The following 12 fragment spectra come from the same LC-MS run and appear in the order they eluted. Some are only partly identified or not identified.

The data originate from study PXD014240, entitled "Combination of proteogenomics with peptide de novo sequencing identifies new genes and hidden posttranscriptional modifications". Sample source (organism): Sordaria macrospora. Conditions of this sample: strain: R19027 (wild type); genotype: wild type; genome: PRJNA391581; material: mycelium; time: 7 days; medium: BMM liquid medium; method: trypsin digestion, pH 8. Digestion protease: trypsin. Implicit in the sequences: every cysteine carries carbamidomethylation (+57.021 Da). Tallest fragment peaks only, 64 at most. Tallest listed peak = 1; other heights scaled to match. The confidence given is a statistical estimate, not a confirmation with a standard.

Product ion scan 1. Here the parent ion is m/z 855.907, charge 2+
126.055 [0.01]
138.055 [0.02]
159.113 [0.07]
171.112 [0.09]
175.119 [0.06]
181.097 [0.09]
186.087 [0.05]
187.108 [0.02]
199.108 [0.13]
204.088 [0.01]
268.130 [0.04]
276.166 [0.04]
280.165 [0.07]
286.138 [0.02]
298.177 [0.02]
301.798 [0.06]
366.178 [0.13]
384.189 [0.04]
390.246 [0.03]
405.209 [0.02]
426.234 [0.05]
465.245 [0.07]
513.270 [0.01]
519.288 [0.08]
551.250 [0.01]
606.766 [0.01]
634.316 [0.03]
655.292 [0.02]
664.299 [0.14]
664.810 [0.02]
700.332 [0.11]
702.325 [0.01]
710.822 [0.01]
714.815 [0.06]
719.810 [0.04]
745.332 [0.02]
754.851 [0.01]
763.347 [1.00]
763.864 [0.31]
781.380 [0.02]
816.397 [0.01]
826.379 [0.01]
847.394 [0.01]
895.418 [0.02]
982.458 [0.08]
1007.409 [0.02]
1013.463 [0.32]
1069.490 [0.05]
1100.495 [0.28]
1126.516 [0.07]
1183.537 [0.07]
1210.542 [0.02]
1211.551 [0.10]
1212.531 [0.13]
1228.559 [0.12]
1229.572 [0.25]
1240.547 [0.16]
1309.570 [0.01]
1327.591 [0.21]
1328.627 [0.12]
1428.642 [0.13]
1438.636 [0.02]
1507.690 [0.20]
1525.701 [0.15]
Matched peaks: 175.119 y1, 186.087 b2, 268.130 internal SPT-H2O, 276.166 y2, 280.165 internal PTV-H2O, 286.138 internal SPT, 298.177 internal PTV, 366.178 b4-H2O, 384.189 b4, 405.209 y3, 426.234 internal PTVQ, 465.245 b5-H2O, 513.270 internal PTVQS, 700.332 y6, 754.851 y14-NH3++, 847.394 p-NH3++, 1013.463 y9, 1100.495 y10, 1210.542 y11-H2O, 1228.559 y11
Peptide: ANPTVQSPTDSAHETR 0.99
Calculated mass: 1709.7969 Da

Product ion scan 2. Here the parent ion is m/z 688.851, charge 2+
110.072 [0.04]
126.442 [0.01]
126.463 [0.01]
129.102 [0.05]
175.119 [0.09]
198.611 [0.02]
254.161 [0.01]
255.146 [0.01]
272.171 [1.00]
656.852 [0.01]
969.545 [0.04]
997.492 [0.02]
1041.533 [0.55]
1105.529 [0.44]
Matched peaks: 175.119 y1, 254.161 y2-H2O, 255.146 y2-NH3, 272.171 y2, 656.852 p-CH4SO++, 1041.533 b10-CH4SO, 1105.529 b10
Peptide: TGM[Oxidation]TQTVVRDPR 0.60

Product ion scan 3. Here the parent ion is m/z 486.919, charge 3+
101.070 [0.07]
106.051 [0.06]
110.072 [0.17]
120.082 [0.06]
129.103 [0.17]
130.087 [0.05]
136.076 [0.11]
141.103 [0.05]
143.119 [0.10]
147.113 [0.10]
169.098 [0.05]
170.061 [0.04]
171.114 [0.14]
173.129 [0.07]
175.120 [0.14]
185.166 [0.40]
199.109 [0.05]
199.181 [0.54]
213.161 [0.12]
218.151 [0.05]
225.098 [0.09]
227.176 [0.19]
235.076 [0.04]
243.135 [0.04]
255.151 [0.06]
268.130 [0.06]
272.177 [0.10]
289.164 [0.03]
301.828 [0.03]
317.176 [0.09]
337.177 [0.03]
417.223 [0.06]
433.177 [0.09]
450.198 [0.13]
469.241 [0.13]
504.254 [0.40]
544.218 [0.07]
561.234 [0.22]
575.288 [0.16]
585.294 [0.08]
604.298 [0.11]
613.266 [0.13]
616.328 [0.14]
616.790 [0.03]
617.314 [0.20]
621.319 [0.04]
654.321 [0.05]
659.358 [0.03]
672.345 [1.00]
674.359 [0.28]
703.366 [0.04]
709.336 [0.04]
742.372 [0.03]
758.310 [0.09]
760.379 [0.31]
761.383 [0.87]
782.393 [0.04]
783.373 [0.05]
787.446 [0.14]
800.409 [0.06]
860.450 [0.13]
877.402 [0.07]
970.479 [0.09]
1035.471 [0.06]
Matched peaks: 101.070 imm(Q), 175.120 y1, 199.181 a2, 227.176 b2, 289.164 y2, 417.223 y3, 433.177 internal PTSM[Oxidation], 504.254 y4, 561.234 internal PTSM[Oxidation]Q, 575.288 y5, 616.790 y11++, 672.345 y6, 782.393 y7-H2O, 783.373 y7-NH3, 800.409 y7, 970.479 y9-CH4SO
Peptide: ILPTSM[Oxidation]QPASQNR 0.99
Calculated mass: 1457.7297 Da

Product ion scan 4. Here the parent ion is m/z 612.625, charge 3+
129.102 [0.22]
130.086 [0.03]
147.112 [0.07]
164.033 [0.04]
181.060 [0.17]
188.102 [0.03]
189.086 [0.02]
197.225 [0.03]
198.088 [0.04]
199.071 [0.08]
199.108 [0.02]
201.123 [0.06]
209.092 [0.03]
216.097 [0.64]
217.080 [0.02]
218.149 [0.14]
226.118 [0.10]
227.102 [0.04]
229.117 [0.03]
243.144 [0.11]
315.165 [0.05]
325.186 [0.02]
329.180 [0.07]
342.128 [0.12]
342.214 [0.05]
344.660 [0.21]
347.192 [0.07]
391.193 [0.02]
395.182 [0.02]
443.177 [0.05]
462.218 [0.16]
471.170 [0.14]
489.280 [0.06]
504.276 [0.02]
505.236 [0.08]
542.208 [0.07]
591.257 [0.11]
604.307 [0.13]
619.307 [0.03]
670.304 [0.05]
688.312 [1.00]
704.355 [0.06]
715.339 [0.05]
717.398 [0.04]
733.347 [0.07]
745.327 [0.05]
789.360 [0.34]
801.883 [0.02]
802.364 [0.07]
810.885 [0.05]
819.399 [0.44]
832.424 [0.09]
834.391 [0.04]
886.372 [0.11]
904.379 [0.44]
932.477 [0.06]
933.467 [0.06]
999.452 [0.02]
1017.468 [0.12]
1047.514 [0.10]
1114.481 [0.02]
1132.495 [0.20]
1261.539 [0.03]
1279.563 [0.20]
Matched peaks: 129.102 y1-H2O, 130.086 y1-NH3, 147.112 y1, 188.102 a2, 189.086 internal DT-CO, 198.088 b2-H2O, 199.071 b2-NH3, 199.108 internal TP, 201.123 y2-NH3, 209.092 internal PE-H2O, 216.097 b2, 217.080 internal DT, 218.149 y2, 227.102 internal PE, 229.117 internal DI, 243.144 internal NK, 315.165 b3, 329.180 y3-H2O, 342.128 internal PED, 342.214 internal VNK, 344.660 y6++, 347.192 y3, 391.193 internal KFD, 395.182 y7++, 443.177 internal DTPE, 462.218 y4, 471.170 internal PEDE, 489.280 internal VNKF, 504.276 internal KFDI, 505.236 internal NKFD, 542.208 internal PEDEA, 591.257 y5, 670.304 y6-H2O, 688.312 y6, 789.360 y7, 801.883 y14-H2O++, 802.364 b7-NH3, 810.885 y14++, 819.399 b7, 886.372 y8-H2O, 904.379 y8, 932.477 b8, 999.452 y9-H2O, 1017.468 y9, 1047.514 b9, 1114.481 y10-H2O, 1132.495 y10, 1279.563 y11
Peptide: SQVNKFDIDTPEDEAK 0.99
Calculated mass: 1834.8585 Da

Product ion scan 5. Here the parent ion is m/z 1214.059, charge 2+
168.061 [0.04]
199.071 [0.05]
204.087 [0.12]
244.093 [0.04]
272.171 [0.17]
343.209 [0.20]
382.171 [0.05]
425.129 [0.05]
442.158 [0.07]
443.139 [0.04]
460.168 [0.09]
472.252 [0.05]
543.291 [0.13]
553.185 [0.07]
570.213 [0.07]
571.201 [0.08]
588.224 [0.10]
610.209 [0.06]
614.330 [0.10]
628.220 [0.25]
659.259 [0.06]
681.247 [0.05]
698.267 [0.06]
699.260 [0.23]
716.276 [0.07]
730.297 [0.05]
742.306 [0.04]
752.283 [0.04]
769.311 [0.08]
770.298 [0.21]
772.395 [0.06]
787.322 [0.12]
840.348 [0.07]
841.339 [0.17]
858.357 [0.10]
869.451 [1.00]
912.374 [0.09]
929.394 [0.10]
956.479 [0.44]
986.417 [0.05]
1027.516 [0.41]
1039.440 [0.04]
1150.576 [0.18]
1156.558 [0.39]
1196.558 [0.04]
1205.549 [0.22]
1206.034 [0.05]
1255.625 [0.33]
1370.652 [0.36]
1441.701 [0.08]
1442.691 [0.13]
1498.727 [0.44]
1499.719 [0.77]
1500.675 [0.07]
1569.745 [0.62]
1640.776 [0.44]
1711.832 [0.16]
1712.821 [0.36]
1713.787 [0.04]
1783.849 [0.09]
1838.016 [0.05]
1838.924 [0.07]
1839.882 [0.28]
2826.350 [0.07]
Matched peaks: 244.093 b2, 272.171 y2, 343.209 y3, 442.158 b4-H2O, 443.139 b4-NH3, 460.168 b4, 472.252 y4, 543.291 y5, 570.213 b5-H2O, 571.201 b5-NH3, 588.224 b5, 614.330 y6, 628.220 b6-NH3, 698.267 b7-H2O, 699.260 b7-NH3, 716.276 b7, 769.311 b8-H2O, 770.298 b8-NH3, 772.395 y8, 787.322 b8, 840.348 b9-H2O, 841.339 b9-NH3, 858.357 b9, 869.451 y9, 912.374 b10-NH3, 929.394 b10, 956.479 y10, 986.417 b11, 1027.516 y11, 1039.440 b12-H2O, 1156.558 y12, 1205.549 p-NH3++, 1255.625 y13, 1370.652 y14, 1441.701 y15, 1498.727 y16, 1499.719 y16 M+1, 1569.745 y17, 1640.776 y18, 1711.832 y19, 1839.882 y21
Peptide: QDSEQGAAAAGADVEASPGTAAEAPR 0.99
Calculated mass: 2426.0946 Da

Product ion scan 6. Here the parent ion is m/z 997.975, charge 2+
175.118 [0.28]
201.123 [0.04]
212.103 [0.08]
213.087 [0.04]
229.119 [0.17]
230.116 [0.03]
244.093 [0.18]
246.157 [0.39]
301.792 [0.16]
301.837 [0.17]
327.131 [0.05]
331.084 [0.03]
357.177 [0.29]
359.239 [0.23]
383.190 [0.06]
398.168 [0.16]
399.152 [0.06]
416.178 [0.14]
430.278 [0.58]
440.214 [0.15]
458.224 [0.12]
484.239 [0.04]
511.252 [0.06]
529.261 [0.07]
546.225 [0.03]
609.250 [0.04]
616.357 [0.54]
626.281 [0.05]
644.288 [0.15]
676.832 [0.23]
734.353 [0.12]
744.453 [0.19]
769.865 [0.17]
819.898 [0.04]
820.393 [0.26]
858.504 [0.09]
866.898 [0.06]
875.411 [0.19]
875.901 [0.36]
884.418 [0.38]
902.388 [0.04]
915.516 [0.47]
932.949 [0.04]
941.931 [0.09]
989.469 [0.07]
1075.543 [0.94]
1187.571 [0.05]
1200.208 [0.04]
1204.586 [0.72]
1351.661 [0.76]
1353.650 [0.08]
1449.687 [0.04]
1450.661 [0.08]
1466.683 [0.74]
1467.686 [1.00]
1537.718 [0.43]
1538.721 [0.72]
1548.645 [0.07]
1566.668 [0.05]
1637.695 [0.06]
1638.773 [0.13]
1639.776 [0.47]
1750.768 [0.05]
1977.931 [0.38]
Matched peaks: 175.118 y1, 201.123 a2, 212.103 internal QT-H2O, 229.119 b2, 230.116 internal QT, 244.093 internal DQ, 246.157 y2, 357.177 b3, 359.239 y3, 416.178 internal DQTA, 430.278 y4, 440.214 b4-H2O, 458.224 b4, 511.252 b5-H2O, 529.261 b5, 616.357 y5, 626.281 b6-H2O, 644.288 b6, 744.453 y6, 819.898 y14++, 858.504 y7, 866.898 b15-NH3++, 875.411 b15++, 902.388 b8-H2O, 915.516 y8, 989.469 p-NH3++, 1075.543 y9, 1187.571 y10-NH3, 1204.586 y10, 1351.661 y11, 1466.683 y12, 1467.686 y12 M+1, 1537.718 y13, 1538.721 y13 M+1, 1548.645 b13-NH3, 1638.773 y14
Peptide: LDQTADFECGNKWAIAR 0.99
Calculated mass: 1993.9316 Da

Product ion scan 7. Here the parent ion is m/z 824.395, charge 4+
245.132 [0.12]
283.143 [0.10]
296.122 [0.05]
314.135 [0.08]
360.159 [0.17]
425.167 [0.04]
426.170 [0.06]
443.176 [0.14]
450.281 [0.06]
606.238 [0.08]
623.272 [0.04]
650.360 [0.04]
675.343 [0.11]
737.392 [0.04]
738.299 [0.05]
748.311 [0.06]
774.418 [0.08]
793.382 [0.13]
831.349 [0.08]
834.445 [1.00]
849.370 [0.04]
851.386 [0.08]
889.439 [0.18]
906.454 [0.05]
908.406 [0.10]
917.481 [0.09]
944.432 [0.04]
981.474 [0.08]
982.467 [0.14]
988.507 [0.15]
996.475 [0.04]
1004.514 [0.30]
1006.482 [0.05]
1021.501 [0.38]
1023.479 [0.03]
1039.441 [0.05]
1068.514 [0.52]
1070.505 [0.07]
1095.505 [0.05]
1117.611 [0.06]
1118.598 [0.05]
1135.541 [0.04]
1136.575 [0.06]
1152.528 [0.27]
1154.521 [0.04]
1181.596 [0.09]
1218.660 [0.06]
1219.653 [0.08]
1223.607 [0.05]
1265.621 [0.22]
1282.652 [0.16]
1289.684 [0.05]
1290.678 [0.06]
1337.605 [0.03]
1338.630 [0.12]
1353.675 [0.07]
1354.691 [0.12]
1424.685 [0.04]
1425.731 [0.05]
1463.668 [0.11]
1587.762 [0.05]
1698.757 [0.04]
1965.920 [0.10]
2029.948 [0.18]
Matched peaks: 245.132 b2, 296.122 internal PDT-H2O, 314.135 internal PDT, 360.159 b3, 443.176 internal PDTE, 450.281 y3, 606.238 internal PDTEY, 650.360 y5, 737.392 y6, 834.445 y7, 917.481 y8-CH4SO, 981.474 y8, 1004.514 y9-CH4SO, 1006.482 y18-H2O++, 1068.514 y9, 1095.505 b9, 1152.528 b10, 1181.596 y10, 1265.621 b11, 1282.652 y11, 1289.684 y12-CH4SO, 1290.678 y12-CH4SO M+1, 1353.675 y12, 1587.762 y14, 2029.948 y18
Peptide: LMDIDQEHLGIPDTEYAATISM[Oxidation]PSAEFKR 0.99
Calculated mass: 3293.5584 Da

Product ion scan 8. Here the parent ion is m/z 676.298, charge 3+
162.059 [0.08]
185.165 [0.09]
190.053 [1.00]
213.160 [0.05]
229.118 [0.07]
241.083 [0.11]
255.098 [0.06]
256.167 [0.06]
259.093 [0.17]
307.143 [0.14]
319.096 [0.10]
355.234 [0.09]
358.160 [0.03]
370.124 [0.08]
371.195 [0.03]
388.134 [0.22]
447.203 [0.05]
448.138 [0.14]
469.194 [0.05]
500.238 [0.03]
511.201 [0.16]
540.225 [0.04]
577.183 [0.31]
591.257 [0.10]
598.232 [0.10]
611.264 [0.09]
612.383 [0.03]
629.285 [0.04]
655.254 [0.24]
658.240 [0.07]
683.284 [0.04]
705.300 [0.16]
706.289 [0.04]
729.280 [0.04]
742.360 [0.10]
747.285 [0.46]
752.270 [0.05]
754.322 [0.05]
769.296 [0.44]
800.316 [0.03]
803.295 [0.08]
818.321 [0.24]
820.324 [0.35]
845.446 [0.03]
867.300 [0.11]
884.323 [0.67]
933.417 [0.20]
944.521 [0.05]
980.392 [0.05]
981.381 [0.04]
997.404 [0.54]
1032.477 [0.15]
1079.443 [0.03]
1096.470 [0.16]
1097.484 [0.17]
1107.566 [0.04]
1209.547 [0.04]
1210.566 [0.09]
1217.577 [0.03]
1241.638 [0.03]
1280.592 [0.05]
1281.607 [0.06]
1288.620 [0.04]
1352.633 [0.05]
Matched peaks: 162.059 a1, 185.165 internal LV-CO, 190.053 b1, 213.160 internal LV, 229.118 internal EV, 241.083 internal EE-H2O, 255.098 b2-CH4SO, 256.167 internal AAL, 259.093 internal EE, 307.143 y2, 319.096 b2, 355.234 internal VAAL, 358.160 internal EEV, 370.124 internal EEE-H2O, 371.195 internal EVAA, 388.134 internal EEE, 447.203 y4-CH4SO, 448.138 b3, 511.201 y4, 540.225 y10-NH3++, 577.183 b4, 591.257 y6-CH4SO, 598.232 y5, 655.254 y6, 658.240 b5-H2O, 683.284 b6-CH4SO, 705.300 y7-CH4SO, 729.280 b6-H2O, 747.285 b6, 752.270 y7-NH3, 754.322 b7-CH4SO, 769.296 y7, 800.316 b7-H2O, 818.321 b7, 820.324 y8-CH4SO, 867.300 y8-NH3, 884.323 y8, 980.392 y9-NH3, 997.404 y9, 1032.477 y10-CH4SO, 1079.443 y10-NH3, 1096.470 y10, 1209.547 y11, 1280.592 y12, 1281.607 y12 M+1
Peptide: [Acetyl]-M[Oxidation]EEEVAALVIDNGSGM[Oxidation]CK 0.99
Calculated mass: 2025.8693 Da

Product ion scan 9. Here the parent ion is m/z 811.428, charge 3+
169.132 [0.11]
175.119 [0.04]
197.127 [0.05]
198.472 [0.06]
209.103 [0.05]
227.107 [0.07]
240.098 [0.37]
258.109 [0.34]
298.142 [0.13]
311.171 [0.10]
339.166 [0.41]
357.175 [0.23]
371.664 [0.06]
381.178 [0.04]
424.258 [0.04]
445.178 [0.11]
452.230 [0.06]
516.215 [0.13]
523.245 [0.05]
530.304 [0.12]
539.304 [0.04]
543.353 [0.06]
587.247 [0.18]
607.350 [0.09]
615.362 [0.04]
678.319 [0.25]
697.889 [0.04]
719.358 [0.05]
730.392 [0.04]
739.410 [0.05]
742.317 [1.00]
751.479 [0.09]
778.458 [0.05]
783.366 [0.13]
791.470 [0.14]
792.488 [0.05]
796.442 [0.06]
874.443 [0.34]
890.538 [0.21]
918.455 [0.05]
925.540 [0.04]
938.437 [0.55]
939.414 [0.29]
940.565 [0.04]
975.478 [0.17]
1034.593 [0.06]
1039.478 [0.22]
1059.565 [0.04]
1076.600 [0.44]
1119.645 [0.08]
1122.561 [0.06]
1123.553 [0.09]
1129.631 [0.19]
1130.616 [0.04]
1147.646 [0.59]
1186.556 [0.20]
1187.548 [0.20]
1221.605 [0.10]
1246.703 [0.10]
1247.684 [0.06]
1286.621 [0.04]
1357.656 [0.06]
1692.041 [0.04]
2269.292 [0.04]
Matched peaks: 169.132 internal PV-CO, 197.127 internal PV, 209.103 y2-H2O, 240.098 b2-H2O, 258.109 b2, 339.166 b3-H2O, 357.175 b3, 371.664 y7++, 445.178 y4, 516.215 y5, 530.304 b9-NH3++, 587.247 internal PEAM[Oxidation]AA, 678.319 y7-CH4SO, 739.410 b13-NH3++, 742.317 y7, 796.442 b14++, 874.443 y9-CH4SO, 938.437 y9, 975.478 y10-CH4SO, 1039.478 y10, 1059.565 b9-NH3, 1076.600 b9, 1119.645 a10, 1129.631 b10-H2O, 1130.616 b10-NH3, 1147.646 b10, 1186.556 y11, 1246.703 b11
Peptide: EQVIKDLLHAVFTPVPEAM[Oxidation]AAH 0.99
Calculated mass: 2431.2570 Da

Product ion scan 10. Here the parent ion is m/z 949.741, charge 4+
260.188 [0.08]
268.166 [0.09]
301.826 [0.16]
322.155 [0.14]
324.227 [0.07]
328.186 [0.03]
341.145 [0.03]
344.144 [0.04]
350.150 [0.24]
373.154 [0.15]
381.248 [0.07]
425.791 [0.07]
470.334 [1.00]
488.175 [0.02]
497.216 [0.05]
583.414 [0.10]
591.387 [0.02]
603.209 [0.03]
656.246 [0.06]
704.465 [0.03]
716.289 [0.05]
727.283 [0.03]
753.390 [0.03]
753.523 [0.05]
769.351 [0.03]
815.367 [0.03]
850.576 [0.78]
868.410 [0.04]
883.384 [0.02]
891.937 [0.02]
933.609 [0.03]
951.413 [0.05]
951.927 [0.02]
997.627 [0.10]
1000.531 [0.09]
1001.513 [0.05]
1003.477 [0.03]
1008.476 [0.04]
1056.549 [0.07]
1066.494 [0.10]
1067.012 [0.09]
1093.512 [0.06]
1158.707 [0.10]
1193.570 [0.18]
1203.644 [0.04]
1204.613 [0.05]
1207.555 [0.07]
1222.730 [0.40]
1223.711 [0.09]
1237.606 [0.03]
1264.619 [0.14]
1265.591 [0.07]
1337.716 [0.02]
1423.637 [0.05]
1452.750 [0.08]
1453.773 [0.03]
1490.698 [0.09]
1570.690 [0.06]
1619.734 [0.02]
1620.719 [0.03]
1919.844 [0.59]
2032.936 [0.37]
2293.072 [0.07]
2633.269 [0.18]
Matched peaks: 268.166 internal GPL, 322.155 a2, 324.227 internal LIP, 328.186 internal DIV, 341.145 internal DPQ, 344.144 internal IDD, 350.150 b2, 373.154 internal PQM[Oxidation], 381.248 internal PGLI, 425.791 y8++, 470.334 y4, 497.216 b3, 583.414 y5, 591.387 internal PGLIPL, 753.523 y7, 850.576 y8, 933.609 y9-CH4SO, 951.413 b18-H2O++, 951.927 b18-NH3++, 997.627 y9, 1008.476 b19-NH3++, 1066.494 b20++, 1193.570 b10, 1222.730 y11, 1264.619 b11, 1452.750 y13, 1490.698 b13, 1619.734 b14, 1919.844 b18, 2032.936 b19
Peptide: YWFSEGGPLRAPEEGGADIVVIDDPQM[Oxidation]PGLIPLIK 0.90
Calculated mass: 3794.9229 Da

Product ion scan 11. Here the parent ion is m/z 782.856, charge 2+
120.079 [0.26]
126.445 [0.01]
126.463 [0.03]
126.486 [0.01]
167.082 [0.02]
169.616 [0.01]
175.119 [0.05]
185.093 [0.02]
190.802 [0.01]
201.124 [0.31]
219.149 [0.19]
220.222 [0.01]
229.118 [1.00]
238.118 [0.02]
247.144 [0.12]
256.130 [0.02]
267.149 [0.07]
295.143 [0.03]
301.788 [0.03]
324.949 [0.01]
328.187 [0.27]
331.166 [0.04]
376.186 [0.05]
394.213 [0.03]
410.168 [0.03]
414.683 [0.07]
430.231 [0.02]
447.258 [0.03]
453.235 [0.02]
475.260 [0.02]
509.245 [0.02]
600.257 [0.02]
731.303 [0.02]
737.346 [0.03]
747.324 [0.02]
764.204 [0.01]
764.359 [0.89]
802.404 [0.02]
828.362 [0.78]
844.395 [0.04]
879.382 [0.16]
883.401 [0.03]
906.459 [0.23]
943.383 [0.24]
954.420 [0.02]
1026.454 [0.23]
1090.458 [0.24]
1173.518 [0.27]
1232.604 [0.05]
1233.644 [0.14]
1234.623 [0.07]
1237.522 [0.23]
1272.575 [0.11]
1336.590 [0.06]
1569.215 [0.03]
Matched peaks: 120.079 imm(F), 175.119 y1, 201.124 a2, 219.149 internal VF-CO, 229.118 b2, 247.144 internal VF, 267.149 internal FF-CO, 295.143 internal FF, 328.187 b3, 376.186 internal EVF, 394.213 internal VFF, 414.683 y6++, 447.258 a4, 475.260 b4, 731.303 y5, 737.346 b6, 764.359 y6-CH4SO, 828.362 y6, 879.382 y7-CH4SO, 943.383 y7, 1026.454 y8-CH4SO, 1090.458 y8, 1173.518 y9-CH4SO, 1237.522 y9, 1336.590 y10
Peptide: VEVFFDPMM[Oxidation]MFR 0.70; or VEVFFDPM[Oxidation]MMFR 0.15; or VEVFFDPMMM[Oxidation]FR 0.10

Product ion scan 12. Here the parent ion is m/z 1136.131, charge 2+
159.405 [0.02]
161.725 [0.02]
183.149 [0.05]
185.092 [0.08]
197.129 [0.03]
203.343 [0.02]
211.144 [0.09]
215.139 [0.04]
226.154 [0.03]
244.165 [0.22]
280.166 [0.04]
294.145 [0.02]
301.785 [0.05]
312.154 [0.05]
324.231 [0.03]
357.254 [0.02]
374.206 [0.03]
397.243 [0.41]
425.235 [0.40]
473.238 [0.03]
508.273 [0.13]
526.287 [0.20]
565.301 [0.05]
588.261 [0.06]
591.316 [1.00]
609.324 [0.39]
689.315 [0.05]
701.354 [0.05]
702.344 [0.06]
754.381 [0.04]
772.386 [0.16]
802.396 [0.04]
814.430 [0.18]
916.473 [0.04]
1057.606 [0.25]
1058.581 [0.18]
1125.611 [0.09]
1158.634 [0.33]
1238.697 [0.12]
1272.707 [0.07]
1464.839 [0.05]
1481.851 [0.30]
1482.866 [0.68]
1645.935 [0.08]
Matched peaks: 183.149 internal PL-CO, 197.129 internal LT-H2O, 211.144 internal PL, 215.139 internal LT, 226.154 y2-H2O, 244.165 y2, 294.145 b3-H2O, 312.154 b3, 357.254 y3, 374.206 internal YPL, 397.243 a4, 425.235 b4, 473.238 internal PFID, 508.273 b5-H2O, 526.287 b5, 588.261 internal PFIDD, 609.324 b6-H2O, 772.386 b7-H2O, 1057.606 y9, 1158.634 y10, 1464.839 y13-NH3, 1481.851 y13
Peptide: [Gln->pyro-Glu]-QSLLTTYPLLTPFIDDIIPK 0.90
Calculated mass: 2270.2450 Da